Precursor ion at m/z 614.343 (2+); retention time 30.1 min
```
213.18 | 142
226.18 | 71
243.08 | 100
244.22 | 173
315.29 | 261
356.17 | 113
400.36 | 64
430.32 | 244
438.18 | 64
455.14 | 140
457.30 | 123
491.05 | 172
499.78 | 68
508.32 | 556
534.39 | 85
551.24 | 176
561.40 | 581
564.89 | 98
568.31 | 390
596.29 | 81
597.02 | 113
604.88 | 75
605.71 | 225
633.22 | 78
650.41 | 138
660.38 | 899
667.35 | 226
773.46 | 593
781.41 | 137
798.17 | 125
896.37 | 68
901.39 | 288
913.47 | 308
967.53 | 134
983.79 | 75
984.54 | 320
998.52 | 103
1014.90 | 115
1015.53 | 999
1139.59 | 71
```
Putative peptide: VLNQLVMDAPK (confident)
PTMs: none | Formula: C54H94N14O16S | Monoisotopic mass: 1226.6693 Da | Bonds covered: 9 of 10 | Protein match: Large ribosomal subunit protein uL4 (rplD, A0A5D0WNM9) | Residues: 125-135 | Neutral mass: 1226.671 Da | Residues the ladder does not order: P10-K11
Fragment assignments:
- 213.18: b2
- 226.18: y2-H2O
- 244.22: y2
- 315.29: y3
- 430.32: y4
- 438.18: b4-NH3
- 455.14: b4
- 508.32: y9^2
- 551.24: b5-NH3
- 561.40: y5
- 564.89: y10^2
- 568.31: b5
- 650.41: b6-NH3
- 660.38: y6
- 667.35: b6
- 773.46: y7
- 781.41: b7-NH3
- 896.37: b8-NH3
- 901.39: y8
- 913.47: b8
- 967.53: b9-NH3
- 984.54: b9
- 998.52: y9-NH3
- 1015.53: y9

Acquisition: The study covers Acetobacterium wieringae and Anaerotignum neopropionicum DSM 3847. Cell pellets lysed in SDS buffer with sonication; 60 µg protein run shortly on SDS-PAGE, lane cut into four slices, reduced, alkylated, in-gel trypsin digested, C18 cleanup; nanoLC C18 reversed phase, LTQ-Orbitrap XL positive mode, data-dependent CID MS/MS, label-free quantitation. Sample details: strain: Acetobacterium wieringae strain JM + Anaerotignum neopropionicum DSM 3847; material: cell pellet; treatment: carbon monoxide with 20 mM acetate; medium: basal medium with 1 mM formate, 0.1 g/L yeast extract, 20 mM acetate, CO/N2/CO2 (50:30:20) headspace; time: day 15; extract: SDS lysate, in-gel trypsin digest; fraction: gel slice 3. Proteolysis: trypsin. Precursor fragmentation: CID. Fragment tolerance: 0.5 m/z.